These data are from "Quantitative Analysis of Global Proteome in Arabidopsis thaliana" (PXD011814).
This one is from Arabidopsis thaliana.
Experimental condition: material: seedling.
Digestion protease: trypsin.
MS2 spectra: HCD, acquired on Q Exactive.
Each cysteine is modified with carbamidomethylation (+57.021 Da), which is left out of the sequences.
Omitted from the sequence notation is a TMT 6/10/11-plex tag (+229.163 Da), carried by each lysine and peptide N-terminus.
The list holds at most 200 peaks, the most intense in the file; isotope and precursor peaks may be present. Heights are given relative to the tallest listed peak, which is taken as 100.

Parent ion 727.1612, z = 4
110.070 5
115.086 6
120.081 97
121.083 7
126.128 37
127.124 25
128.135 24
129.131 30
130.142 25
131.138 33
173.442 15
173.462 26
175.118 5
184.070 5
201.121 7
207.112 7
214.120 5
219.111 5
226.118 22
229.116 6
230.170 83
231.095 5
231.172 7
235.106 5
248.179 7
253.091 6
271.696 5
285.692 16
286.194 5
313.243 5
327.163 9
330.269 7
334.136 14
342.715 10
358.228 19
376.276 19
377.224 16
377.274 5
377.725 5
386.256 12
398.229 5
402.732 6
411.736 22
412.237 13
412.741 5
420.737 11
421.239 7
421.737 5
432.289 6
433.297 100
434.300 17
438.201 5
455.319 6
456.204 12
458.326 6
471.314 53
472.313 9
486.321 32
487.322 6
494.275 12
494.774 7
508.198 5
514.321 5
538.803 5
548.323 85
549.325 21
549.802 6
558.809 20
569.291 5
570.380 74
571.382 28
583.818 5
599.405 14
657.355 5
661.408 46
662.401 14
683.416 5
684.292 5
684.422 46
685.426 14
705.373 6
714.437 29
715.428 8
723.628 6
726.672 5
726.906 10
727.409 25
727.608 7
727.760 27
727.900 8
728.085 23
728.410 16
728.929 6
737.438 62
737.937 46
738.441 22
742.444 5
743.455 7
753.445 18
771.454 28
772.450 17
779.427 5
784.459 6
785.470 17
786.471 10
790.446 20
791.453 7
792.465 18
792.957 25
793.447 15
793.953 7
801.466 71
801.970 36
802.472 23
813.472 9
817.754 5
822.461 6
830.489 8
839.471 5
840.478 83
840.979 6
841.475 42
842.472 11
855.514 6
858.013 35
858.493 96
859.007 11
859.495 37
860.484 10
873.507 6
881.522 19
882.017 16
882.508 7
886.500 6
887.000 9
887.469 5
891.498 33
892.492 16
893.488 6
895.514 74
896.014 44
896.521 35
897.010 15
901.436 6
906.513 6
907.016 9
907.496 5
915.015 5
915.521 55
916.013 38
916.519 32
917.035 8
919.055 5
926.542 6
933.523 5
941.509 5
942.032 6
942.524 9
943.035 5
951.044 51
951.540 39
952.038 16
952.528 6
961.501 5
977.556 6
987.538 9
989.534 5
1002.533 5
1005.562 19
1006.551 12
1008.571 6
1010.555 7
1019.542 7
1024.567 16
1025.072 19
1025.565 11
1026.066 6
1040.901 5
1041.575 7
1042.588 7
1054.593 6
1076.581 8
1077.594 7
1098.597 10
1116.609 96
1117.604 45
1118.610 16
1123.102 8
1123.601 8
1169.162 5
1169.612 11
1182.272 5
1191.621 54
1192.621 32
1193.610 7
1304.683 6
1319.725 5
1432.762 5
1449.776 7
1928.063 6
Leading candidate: QLVNSSFADLQKPQTELDGK
Confidence: secure
Elemental formula: C120[13C]12H216N29[15N]3O40
Calculated mass: 2904.6165 Da
Intensity explained: 73%
Measured neutral mass: 2904.616 Da
Marked peaks: [(376.276, "y1"), (433.297, "y2"), (548.323, "y3"), (661.408, "y4"), (790.446, "y5"), (891.498, "y6"), (1019.542, "y7"), (1116.609, "y8"), (558.809, "y8^2+"), (737.438, "y9^2+"), (801.466, "y10^2+"), (858.013, "y11^2+"), (915.521, "y12^2+"), (951.044, "y13^2+"), (1024.567, "y14^2+"), (779.427, "y17^3+"), (358.228, "b1"), (471.314, "b2"), (570.380, "b3"), (684.422, "b4"), (771.454, "b5"), (858.493, "b6"), (1005.562, "b7"), (1076.581, "b8"), (1191.621, "b9"), (1304.683, "b10"), (1432.762, "b11"), (895.514, "b12^2+"), (1123.102, "b16^2+"), (1002.533, "y7-NH3"), (1098.597, "y8-H2O"), (549.802, "y8-H2O^2+"), (728.929, "y9-NH3^2+"), (792.465, "y10-H2O^2+"), (792.957, "y10-NH3^2+"), (906.513, "y12-H2O^2+"), (907.016, "y12-NH3^2+"), (942.032, "y13-H2O^2+"), (942.524, "y13-NH3^2+"), (753.445, "b5-H2O"), (840.478, "b6-H2O"), (987.538, "b7-H2O"), (886.500, "b12-H2O^2+"), (887.000, "b12-NH3^2+"), (830.489, "a6"), (977.556, "a7"), (201.121, "internal DL-CO"), (207.112, "internal SF-CO"), (214.120, "internal VN"), (219.111, "internal FA"), (226.118, "internal PQ"), (229.116, "internal DL"), (231.095, "internal TE"), (235.106, "internal SF"), (455.319, "internal KP"), (458.326, "internal QK-CO"), (486.321, "internal QK"), (569.291, "internal PQTEL"), (599.405, "internal LQK"), (714.437, "internal DLQK"), (120.081, "immonium F"), (230.170, "whole tag"), (126.128, "tag reporter"), (127.124, "tag reporter"), (128.135, "tag reporter"), (129.131, "tag reporter"), (130.142, "tag reporter"), (131.138, "tag reporter"), (121.083, "immonium F 13C"), (231.172, "whole tag 13C"), (434.300, "y2 13C"), (472.313, "b2 13C"), (487.322, "internal QK 13C"), (549.325, "y3 13C"), (571.382, "b3 13C"), (685.426, "b4 13C"), (737.937, "y9^2+ 13C"), (738.441, "y9^2+ 13C2"), (791.453, "y5 13C"), (801.970, "y10^2+ 13C"), (802.472, "y10^2+ 13C2"), (841.475, "b6-H2O 13C"), (842.472, "b6-H2O 13C2"), (859.495, "b6 13C"), (896.014, "b12^2+ 13C"), (896.521, "b12^2+ 13C2"), (951.540, "y13^2+ 13C"), (952.038, "y13^2+ 13C2"), (1025.072, "y14^2+ 13C"), (1025.565, "y14^2+ 13C2"), (1026.066, "y14^2+ 13C3"), (1117.604, "y8 13C"), (1118.610, "y8 13C2"), (1123.601, "b16^2+ 13C"), (1192.621, "b9 13C")]